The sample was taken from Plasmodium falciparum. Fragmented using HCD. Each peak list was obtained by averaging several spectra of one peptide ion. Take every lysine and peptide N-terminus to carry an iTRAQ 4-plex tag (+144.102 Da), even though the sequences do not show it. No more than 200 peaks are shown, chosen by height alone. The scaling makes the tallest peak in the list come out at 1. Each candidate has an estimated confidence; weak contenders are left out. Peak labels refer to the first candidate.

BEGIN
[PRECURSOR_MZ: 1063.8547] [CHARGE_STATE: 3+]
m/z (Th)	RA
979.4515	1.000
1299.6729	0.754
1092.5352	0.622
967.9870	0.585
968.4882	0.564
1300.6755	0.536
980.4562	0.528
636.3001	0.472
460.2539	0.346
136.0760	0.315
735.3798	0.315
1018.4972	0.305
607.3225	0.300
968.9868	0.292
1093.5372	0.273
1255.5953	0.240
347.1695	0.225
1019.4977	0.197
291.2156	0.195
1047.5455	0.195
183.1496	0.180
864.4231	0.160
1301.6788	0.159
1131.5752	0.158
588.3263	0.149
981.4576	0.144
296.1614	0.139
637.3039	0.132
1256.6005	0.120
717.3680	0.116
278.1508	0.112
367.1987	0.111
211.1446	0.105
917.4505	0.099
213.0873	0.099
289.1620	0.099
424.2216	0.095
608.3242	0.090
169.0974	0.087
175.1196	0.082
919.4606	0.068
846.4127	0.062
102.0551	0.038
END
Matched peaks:
175.1196 y1 +R
289.1620 y3 +GG
588.3263 y5 +WL
717.3680 y6 +E
846.4127 y7 +E
917.4505 y8 +A
1018.4972 y9 +T
1131.5752 y10 +L
1299.6729 y12 +PA
919.4606 y18²⁺
967.9870 y19²⁺ +P
347.1695 b2 +SD
460.2539 b3 +L
607.3225 b4 +F
735.3798 b5 +Q
864.4231 b6 +E
979.4515 b7 +D
1092.5352 b8 +L
1255.5953 b9 +Y
169.0974 int(PA)
213.0873 int(PD)
278.1508 int(PPT-H2O)
296.1614 int(PPT)
367.1987 int(PPTA)
424.2216 int(PPTAG)
102.0551 imm(E)
136.0760 imm(Y)
608.3242 b4 iso1
968.4882 y19²⁺ iso1
968.9868 y19²⁺ iso2
980.4562 b7 iso1
981.4576 b7 iso2
1019.4977 y9 iso1
1093.5372 b8 iso1
1256.6005 b9 iso1
1300.6755 y12 iso1
1301.6788 y12 iso2
Best match: SDLFQEDLYPPTAGPDPALTAEEWLGGR, probability 0.99
Mods: only the fixed ones
Elemental formula: C141[13C]3H213N34[15N]O47
Matched intensity: 88%
Residues the ladder does not order: S1-D2, P11-D16, P17-A18, W24-L25